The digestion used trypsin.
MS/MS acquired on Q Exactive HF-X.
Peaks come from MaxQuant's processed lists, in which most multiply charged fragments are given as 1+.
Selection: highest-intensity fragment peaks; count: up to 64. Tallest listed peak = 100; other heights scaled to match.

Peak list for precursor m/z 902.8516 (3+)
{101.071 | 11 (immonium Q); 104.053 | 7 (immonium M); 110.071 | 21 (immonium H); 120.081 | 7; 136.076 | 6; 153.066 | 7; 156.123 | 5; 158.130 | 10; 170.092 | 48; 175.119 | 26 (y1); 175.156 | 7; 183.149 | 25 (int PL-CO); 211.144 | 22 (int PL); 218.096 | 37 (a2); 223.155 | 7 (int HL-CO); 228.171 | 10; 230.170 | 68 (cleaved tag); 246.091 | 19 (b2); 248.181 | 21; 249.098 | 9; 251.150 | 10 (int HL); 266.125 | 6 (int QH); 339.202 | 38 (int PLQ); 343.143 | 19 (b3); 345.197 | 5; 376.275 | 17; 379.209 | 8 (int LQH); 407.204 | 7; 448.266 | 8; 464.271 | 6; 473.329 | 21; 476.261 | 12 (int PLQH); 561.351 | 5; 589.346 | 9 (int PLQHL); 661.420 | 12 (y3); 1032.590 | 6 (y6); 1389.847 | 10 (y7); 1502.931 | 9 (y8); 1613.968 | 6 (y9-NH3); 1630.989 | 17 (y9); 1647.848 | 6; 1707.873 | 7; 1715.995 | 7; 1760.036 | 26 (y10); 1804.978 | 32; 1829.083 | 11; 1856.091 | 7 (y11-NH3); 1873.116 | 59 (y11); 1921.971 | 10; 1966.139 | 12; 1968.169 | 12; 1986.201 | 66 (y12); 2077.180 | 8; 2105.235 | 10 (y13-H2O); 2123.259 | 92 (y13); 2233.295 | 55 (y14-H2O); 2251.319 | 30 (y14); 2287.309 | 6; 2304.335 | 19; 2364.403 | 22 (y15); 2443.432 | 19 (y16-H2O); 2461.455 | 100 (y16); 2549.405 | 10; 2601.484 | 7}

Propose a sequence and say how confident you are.
- NMPLQHLLEQIK(+229.16)ELEK(+229.16)ER, firm, 99%

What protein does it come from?
Desmoplakin (DSP, P15924), residues 408 to 425.